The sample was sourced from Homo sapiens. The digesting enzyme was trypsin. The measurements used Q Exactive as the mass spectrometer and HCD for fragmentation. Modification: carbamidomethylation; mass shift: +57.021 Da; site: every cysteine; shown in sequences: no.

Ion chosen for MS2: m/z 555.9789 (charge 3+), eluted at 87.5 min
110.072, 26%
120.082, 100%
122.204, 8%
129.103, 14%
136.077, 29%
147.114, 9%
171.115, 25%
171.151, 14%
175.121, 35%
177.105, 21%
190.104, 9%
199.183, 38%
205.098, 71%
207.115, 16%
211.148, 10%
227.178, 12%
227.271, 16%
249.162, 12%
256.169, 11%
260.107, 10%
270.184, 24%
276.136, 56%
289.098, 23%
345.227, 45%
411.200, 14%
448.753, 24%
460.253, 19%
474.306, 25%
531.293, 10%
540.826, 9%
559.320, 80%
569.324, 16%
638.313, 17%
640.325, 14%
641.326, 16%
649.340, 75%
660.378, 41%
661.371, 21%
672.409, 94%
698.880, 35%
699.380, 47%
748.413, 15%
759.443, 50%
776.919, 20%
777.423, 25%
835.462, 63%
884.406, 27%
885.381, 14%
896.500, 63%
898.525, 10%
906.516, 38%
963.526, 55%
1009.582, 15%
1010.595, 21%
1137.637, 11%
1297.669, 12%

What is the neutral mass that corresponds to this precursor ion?
It is 1664.915 Da, since (m/z − 1.00728) × 3 gives that value.

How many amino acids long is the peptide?
16 amino acid residues.

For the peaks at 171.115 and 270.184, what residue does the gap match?
A difference of 99.069 is observed; it matches valine (V), residue mass 99.068.

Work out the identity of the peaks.
y1+ +R 175.12, y4+ +VSL 474.31, y6+ +AD 660.38, y7+ +V 759.44, y8+ +H 896.50, y8++ 448.75, y9+ +L 1009.58, y11+ +GA 1137.64, y11++ 569.32, y12+ +C 1297.67, y12++ 649.34, y13++ +V 698.88, y14++ +V 748.41, y15++ +G 776.92, b2+ +LG 171.12, b3+ +V 270.18, y12-H2O++ 640.33, int. GVV 256.17, int. CGA 289.10, immonium H 110.07, y13++ 13C 699.38, y15++ 13C 777.42

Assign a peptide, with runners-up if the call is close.
LGVVCGALHVADVSLR, probability 99%